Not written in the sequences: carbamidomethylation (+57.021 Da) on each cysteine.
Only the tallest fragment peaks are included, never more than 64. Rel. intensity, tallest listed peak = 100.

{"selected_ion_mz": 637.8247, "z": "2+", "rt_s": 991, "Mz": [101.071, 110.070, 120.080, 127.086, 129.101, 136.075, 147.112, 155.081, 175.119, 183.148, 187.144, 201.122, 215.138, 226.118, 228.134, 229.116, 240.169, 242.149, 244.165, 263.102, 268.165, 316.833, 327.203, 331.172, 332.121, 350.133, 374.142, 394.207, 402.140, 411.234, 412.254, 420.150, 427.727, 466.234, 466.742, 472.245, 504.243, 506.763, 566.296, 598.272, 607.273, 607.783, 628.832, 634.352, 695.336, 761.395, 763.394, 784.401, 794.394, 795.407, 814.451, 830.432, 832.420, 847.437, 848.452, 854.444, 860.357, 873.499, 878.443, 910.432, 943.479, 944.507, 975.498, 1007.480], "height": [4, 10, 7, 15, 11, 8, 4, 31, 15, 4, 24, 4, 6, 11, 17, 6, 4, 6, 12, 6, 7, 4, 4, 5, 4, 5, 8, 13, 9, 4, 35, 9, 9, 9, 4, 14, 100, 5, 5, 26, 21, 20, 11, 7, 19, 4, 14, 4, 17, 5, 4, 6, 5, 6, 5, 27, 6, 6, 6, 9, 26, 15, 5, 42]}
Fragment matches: {"175.119": "y1 +R", "634.352": "y6", "763.394": "y7 +E", "910.432": "y8 +M(ox)", "1007.480": "y9 +P", "504.243": "y9 2+", "155.081": "b2 +GP", "268.165": "b3 +I", "943.479": "y9-CH4SO", "472.245": "y9-CH4SO 2+", "848.452": "b9-CH4SO", "127.086": "a2", "240.169": "a3"}
Best hit: GPIPM(ox)EGLTTSR 0.99
Elemental formula: C53H91N15O19S | Mass error: +0.9 ppm | Precursor neutral mass: 1273.635 Da

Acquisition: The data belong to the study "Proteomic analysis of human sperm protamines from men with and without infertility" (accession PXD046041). The sample was sourced from Homo sapiens. Sample details: material: sperm; extract: acid-extracted protamines, gel bands of protamine 1 and 2. Protein digestion was performed with trypsin. Instrument | Orbitrap Fusion Lumos.